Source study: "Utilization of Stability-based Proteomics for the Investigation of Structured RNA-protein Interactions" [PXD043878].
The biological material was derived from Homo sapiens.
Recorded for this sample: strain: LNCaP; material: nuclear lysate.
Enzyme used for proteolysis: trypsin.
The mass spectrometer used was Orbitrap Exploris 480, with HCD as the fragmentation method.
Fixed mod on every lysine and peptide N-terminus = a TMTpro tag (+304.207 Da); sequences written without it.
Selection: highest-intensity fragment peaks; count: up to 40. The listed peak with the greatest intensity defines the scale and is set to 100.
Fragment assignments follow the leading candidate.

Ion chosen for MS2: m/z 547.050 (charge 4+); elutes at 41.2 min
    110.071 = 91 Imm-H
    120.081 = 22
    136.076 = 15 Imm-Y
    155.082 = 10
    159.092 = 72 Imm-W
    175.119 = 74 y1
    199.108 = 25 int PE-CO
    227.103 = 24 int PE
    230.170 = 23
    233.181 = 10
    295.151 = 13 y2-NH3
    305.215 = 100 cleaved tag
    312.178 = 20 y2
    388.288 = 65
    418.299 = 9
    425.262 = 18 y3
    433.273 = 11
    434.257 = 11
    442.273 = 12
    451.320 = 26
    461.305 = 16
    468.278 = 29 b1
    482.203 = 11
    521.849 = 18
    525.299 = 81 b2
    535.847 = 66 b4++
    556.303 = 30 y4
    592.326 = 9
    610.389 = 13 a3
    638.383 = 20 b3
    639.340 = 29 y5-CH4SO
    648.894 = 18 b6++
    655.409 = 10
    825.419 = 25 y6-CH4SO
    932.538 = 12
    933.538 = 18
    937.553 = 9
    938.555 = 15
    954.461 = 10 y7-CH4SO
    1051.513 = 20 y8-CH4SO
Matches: {"YGIKPEWM[Oxidation]MIHR": "98%"}
Modifications: oxidation on M8
Theoretical neutral mass: 2184.1833 Da
Measured neutral mass: 2184.171 Da
Residues the ladder does not order: P5-E6, W7-M8